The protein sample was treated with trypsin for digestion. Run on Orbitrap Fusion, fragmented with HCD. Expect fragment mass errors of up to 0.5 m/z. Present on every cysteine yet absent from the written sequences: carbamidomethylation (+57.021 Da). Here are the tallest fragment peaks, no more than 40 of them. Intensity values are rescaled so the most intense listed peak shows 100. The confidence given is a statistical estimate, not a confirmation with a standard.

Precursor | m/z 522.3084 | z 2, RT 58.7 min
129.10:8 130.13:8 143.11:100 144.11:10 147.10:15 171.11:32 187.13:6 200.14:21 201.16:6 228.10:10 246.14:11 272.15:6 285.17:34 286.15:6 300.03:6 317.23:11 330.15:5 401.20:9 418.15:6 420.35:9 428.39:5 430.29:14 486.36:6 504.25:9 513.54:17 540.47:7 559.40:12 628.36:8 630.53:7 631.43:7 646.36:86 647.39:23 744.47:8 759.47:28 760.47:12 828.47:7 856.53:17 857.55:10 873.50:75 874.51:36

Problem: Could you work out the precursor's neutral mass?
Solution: Take the m/z, subtract 1.00728, multiply what remains by 2, and you get 1042.602 Da.

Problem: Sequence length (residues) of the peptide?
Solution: The peptide has 10 residues.

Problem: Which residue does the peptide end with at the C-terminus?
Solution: It is lysine (K).

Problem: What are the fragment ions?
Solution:
147.10 → y1
246.14 → y2
317.23 → y3
430.29 → y4
559.40 → y5
646.36 → y6
759.47 → y7
873.50 → y8
171.11 → b2
285.17 → b3
129.10 → y1-H2O
228.10 → y2-H2O
628.36 → y6-H2O
856.53 → y8-NH3
428.39 → y8-H2O^2
143.11 → a2
513.54 → precursor-H2O^2
647.39 → y6 isotope
760.47 → y7 isotope
857.55 → y8-NH3 isotope
874.51 → y8 isotope

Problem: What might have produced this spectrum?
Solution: GINLSELAVK
Certainty: 0.99
Not ruled out: nothing close

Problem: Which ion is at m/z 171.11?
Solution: The signal at m/z 171.11 is annotated b2: the first 2 residues (GI), charge 1+.

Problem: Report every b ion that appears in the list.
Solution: b2 and b3.

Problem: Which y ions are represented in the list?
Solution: y1, y2, y3, y4, y5, y6, y7 and y8.